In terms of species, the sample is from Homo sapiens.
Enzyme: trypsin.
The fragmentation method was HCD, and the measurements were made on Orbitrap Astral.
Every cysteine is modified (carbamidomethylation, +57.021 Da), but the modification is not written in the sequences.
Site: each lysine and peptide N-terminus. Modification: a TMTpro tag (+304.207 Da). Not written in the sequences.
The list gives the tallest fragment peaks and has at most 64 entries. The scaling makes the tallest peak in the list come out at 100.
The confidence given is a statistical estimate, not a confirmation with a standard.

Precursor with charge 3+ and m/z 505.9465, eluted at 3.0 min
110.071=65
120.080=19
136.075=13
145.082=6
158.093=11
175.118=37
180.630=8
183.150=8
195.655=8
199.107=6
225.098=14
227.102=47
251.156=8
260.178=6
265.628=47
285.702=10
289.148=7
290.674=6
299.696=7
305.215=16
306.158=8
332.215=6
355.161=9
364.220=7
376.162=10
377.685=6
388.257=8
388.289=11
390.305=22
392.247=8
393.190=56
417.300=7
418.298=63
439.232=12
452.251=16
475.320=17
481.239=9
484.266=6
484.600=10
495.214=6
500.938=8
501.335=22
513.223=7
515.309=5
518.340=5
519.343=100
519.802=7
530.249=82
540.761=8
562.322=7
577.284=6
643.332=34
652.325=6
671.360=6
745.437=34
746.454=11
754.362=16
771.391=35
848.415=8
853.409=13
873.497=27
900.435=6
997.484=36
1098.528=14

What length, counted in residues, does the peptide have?
It has 10 residues.

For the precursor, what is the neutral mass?
By the relation M = (m/z − 1.00728) × 3, M is 1514.818 Da.

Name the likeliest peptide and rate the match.
LTPEQLHSMR
Confidence: 0.99

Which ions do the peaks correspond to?
175.118 -> y1, 306.158 -> y2, 393.190 -> y3, 530.249 -> y4, 265.628 -> y4^2, 643.332 -> y5, 771.391 -> y6, 900.435 -> y7, 997.484 -> y8, 1098.528 -> y9, 418.298 -> b1, 519.343 -> b2, 745.437 -> b4, 873.497 -> b5, 562.322 -> b7^2, 671.360 -> b9^2, 158.093 -> y1-17, 376.162 -> y3-17, 513.223 -> y4-17, 754.362 -> y6-17, 377.685 -> y6-17^2, 540.761 -> y9-18^2, 501.335 -> b2-18, 390.305 -> a1, 199.107 -> int(TP), 225.098 -> int(HS), 227.102 -> int(PE), 355.161 -> int(PEQ), 110.071 -> immonium H, 305.215 -> tag ion

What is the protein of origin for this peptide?
Cytochrome c oxidase assembly factor 3 homolog, mitochondrial (COA3, Q9Y2R0), residues 30 to 39.

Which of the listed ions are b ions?
b1, b2, b4, b5, b7 and b9.